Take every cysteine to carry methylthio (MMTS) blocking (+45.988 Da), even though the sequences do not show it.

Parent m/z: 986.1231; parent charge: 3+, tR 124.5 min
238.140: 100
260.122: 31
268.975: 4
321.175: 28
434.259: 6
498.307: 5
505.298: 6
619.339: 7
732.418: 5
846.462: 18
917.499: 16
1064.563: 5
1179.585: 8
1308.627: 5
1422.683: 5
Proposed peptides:
* FSQGPSATTNSNDNLNEDFANLNAISSK [0.90]
Calculated monoisotopic mass: 2955.3482 Da | Mass error: -0.3 ppm | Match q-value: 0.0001 | Protein's organism: Saccharomyces cerevisiae | Neutral mass: 2955.347 Da | Order taken from the database: F1-L15, S26-K28
Ions assigned: SAT internal (260.122) | y3+ (321.175) | y8+ (846.462) | y9+ (917.499) | y11+ (1179.585) | y6+ (619.339) | y4+ (434.259) | y5+ (505.298) | y12+ (1308.627) | y10+ (1064.563) | y13+ (1422.683) | y7+ (732.418)

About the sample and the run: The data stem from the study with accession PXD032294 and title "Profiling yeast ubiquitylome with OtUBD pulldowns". The sample analysed here came from Saccharomyces cerevisiae. Sample conditions: material: whole cell lysate, affinity pulldown eluate; medium: YPD; time: mid-exponential phase. Enzymatic digestion was performed using trypsin. Run on Q Exactive.